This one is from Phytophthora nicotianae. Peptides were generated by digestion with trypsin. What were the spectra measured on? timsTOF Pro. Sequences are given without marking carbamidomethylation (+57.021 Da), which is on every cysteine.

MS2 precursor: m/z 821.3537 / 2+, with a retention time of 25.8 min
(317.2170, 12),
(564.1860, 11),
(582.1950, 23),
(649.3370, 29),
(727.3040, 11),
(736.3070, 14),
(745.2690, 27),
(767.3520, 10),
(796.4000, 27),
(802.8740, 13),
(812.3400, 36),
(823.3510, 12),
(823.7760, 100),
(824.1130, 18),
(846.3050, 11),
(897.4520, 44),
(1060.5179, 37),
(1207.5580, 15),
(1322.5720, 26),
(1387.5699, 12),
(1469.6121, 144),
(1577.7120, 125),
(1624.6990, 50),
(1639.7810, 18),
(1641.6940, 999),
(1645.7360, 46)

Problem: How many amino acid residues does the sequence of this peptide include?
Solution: Number of residues: 14.

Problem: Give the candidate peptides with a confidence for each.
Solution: TAM(+15.99)DM(+15.99)YTFCTALGK [almost certain]

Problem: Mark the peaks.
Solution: 1641.6940 -> precursor, 1469.6121 -> y12, 897.4520 -> y8, 1060.5179 -> y9, 812.3400 -> precursor-H2O²⁺, 649.3370 -> y6, 796.4000 -> y7, 1322.5720 -> y11, 582.1950 -> b5, 1207.5580 -> y10, 317.2170 -> y3, 564.1860 -> b5-H2O, 846.3050 -> b7

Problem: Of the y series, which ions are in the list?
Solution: y3, y6, y7, y8, y9, y10, y11 and y12.